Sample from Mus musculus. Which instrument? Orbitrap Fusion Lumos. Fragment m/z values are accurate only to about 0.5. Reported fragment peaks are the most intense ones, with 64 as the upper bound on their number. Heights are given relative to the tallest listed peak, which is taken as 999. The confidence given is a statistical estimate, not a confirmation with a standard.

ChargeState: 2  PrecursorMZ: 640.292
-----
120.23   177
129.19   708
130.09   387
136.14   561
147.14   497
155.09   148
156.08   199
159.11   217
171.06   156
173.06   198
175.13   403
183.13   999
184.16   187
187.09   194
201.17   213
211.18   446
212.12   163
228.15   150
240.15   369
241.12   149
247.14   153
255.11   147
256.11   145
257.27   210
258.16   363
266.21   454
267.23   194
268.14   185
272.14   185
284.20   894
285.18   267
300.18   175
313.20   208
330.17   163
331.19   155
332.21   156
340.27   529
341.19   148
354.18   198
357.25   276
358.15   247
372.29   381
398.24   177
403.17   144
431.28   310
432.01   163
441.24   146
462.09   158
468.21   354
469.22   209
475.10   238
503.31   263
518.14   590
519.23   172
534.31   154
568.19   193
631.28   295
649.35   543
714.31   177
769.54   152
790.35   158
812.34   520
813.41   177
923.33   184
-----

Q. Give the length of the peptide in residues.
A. Length: 10 residues.

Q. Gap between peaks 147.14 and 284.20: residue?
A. The residue mass of histidine (H) is 137.06, which matches the gap of 137.06.

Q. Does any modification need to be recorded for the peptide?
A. Yes. To report: ammonia loss on the N-terminus.

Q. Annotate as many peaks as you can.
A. y1 (147.14) | y2 (284.20) | y3 (431.28) | y5 (649.35) | y6 (812.34) | b2 (211.18) | b3 (340.27) | b4 (468.21) | y1-H2O (129.19) | y2-H2O (266.21) | a2 (183.13) | imm F (120.23) | imm Y (136.14) | y6 13C (813.41)

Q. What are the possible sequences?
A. [Ammonia-loss]-QVEQYMSFHK
Confidence: 99%

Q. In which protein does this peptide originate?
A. Potassium/sodium hyperpolarization-activated cyclic nucleotide-gated channel 1 (Hcn1, O88704), residues 402 to 411 (shared; other genes: 3).